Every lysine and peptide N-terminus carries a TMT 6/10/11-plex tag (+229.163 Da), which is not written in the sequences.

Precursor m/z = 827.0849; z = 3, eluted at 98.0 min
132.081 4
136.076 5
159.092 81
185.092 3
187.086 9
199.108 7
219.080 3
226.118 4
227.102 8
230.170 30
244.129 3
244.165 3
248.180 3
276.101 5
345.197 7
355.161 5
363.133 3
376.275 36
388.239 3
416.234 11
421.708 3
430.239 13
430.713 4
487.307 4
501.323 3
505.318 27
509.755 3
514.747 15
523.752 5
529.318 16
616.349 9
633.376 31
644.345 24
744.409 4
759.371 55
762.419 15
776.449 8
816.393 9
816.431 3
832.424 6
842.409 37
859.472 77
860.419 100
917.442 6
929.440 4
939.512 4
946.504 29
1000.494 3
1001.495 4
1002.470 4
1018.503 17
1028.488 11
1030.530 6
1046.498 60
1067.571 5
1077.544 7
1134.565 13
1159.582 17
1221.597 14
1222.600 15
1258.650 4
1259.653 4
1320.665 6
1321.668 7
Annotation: 159.092 Imm-W, 185.092 int. SP, 199.108 int. PE-CO, 219.080 int. MS, 226.118 int. VSG-H2O, 227.102 int. PE, 230.170 tag ion, 244.129 int. VSG, 276.101 int. SGM, 345.197 b1, 355.161 int. PEQ, 363.133 int. SGMS, 376.275 y1, 388.239 a2, 416.234 b2, 430.239 y5 2+, 487.307 y2-H2O, 501.323 a3, 505.318 y2, 529.318 b3, 616.349 y3-NH3, 633.376 y3, 644.345 b4, 744.409 y4-H2O, 759.371 b5, 762.419 y4, 832.424 a6, 842.409 b6-H2O, 859.472 y5, 860.419 b6, 946.504 y6, 1018.503 a7, 1028.488 b7-H2O, 1046.498 b7, 1077.544 y7, 1134.565 y8, 1159.582 b8, 1221.597 y9, 1222.600 y9 13C, 1258.650 b9, 1259.653 b9 13C, 1320.665 y10, 1321.668 y10 13C
Best hit: DAIDDTWIVSGMSPEQEK
Assignment confidence: 0.99
Also possible: none
Modifications: only the fixed ones | Formula: C102[13C]8H173N23[15N]2O37S | Monoisotopic mass: 2478.2354 Da | Precursor mass error: -1.0 ppm | Explained intensity: 88% | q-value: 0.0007 | Organism: Drosophila melanogaster | Observed mass: 2478.233 Da | Residues whose order the peaks leave open: none

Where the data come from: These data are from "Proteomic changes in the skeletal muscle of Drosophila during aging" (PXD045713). Sampled organism(s): Drosophila melanogaster. Digestion was done with trypsin. Recorded with HCD fragmentation (instrument: Orbitrap Fusion).